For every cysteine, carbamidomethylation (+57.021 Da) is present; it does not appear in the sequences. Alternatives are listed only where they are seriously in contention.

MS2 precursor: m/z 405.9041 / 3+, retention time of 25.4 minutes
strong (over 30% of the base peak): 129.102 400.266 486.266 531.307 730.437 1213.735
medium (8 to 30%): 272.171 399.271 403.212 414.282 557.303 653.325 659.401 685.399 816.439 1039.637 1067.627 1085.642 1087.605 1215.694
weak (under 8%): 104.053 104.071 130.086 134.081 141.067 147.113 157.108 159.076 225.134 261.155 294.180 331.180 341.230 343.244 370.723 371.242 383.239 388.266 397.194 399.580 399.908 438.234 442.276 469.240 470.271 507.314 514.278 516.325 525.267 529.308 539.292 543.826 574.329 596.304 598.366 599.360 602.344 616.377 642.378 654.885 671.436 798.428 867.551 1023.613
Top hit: RTLDAKMPRK
ID confidence: confident
Alternatives: none in contention
Modified residues: none | Calculated monoisotopic mass: 1214.6918 Da | Share of listed intensity explained: 64% | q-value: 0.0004 | Protein match: La-related protein 1 (LARP1, Q6PKG0) | Protein's organism: Homo sapiens | Observed mass: 1214.690 Da
Assignments:
| m/z | ion |
|---|---|
| 147.113 | y1 |
| 400.266 | y3 |
| 531.307 | y4 |
| 659.401 | y5 |
| 730.437 | y6 |
| 371.242 | b3 |
| 486.266 | b4 |
| 557.303 | b5 |
| 685.399 | b6 |
| 816.439 | b7 |
| 129.102 | y1-H2O |
| 130.086 | y1-NH3 |
| 383.239 | y3-NH3 |
| 514.278 | y4-NH3 |
| 642.378 | y5-NH3 |
| 469.240 | b4-NH3 |
| 539.292 | b5-H2O |
| 798.428 | b7-H2O |
| 343.244 | a3 |
| 529.308 | a5 |
| 1215.694 | prec |
| 331.180 | int AKM |
| 104.053 | M immonium |

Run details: Derived from Homo sapiens. Experimental condition: strain: Jurkat; material: cells; health: T-cell acute lymphoblastic leukemia; treatment: lysis with sodium deoxycholate; dose: 0.25% (w/v); extract: HLA class I immunoprecipitation (W6/32); fraction: pooled odd fractions. Take into account that no protease digestion was applied to these peptides. The instrument in this experiment was Orbitrap Fusion Lumos.